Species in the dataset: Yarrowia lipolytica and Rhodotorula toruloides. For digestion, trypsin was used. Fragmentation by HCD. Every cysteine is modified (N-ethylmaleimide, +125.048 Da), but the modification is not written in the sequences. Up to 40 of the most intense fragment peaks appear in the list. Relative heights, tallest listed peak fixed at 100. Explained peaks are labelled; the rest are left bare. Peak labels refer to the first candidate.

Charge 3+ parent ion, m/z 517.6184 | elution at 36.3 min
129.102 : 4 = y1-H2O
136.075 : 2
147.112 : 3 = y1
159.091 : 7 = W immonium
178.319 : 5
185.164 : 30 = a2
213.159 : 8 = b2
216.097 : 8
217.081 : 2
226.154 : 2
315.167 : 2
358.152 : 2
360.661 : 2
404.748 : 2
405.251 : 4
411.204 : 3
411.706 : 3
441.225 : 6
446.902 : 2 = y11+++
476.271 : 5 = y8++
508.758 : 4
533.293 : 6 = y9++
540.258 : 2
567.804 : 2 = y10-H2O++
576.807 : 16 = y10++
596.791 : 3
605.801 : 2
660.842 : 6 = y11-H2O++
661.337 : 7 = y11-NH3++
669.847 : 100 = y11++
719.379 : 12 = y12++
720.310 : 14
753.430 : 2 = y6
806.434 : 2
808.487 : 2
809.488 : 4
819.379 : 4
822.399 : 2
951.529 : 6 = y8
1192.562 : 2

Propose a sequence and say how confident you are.
LVWSNPTHREALK (confidence 99%)